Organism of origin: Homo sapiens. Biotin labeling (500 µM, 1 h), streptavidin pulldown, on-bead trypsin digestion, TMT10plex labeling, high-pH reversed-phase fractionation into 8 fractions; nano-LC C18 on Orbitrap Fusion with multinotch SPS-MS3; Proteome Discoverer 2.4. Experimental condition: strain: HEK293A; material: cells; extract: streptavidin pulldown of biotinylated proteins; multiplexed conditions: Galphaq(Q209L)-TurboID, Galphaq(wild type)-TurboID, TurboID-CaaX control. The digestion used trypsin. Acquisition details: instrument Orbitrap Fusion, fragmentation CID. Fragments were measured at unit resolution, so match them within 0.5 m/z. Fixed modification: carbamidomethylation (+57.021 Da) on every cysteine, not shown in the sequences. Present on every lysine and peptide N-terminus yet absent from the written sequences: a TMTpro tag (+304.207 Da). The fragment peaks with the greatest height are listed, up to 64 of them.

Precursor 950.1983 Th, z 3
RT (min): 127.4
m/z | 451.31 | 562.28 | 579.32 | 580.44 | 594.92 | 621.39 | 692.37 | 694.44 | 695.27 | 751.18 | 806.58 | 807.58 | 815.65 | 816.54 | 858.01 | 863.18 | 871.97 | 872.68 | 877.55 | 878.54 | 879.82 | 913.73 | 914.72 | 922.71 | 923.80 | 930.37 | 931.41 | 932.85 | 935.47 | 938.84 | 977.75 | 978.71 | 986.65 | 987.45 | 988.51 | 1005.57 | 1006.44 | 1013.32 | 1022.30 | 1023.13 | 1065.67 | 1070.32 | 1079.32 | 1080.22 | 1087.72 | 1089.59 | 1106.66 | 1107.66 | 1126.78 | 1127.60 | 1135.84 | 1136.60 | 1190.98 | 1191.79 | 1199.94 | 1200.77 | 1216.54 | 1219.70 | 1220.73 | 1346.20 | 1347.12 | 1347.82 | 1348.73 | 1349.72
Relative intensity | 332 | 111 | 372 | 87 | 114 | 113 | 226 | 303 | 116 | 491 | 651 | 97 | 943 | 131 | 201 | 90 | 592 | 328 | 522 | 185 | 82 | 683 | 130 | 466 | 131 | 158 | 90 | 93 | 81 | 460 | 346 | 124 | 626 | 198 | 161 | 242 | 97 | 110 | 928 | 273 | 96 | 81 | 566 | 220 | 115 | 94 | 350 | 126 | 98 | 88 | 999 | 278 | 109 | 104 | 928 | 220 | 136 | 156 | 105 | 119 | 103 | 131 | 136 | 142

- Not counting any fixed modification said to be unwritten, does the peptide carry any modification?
  No modifications to list.

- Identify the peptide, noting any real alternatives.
  LSLSNMHTAQLELTQANLQK (prob. 0.99)

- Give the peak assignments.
  451.31 is y1; 579.32 is y2; 692.37 is y3; 806.58 is y4; 877.55 is y5; 1005.57 is y6; 1106.66 is y7; 1219.70 is y8; 1348.73 is y9; 1087.72 is b7; 594.92 is b8++; 694.44 is b10++; 751.18 is b11++; 815.65 is b12++; 871.97 is b13++; 922.71 is b14++; 986.65 is b15++; 1022.30 is b16++; 1079.32 is b17++; 1135.84 is b18++; 1199.94 is b19++; 1089.59 is y7-NH3; 863.18 is b13-H2O++; 913.73 is b14-H2O++; 977.75 is b15-H2O++; 1126.78 is b18-H2O++; 580.44 is y2 isotope; 807.58 is y4 isotope; 878.54 is y5 isotope; 1006.44 is y6 isotope; 1107.66 is y7 isotope; 1220.73 is y8 isotope; 1349.72 is y9 isotope

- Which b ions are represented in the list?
  b7, b8, b10, b11, b12, b13, b14, b15, b16, b17, b18 and b19.

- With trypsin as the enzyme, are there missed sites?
  No missed sites.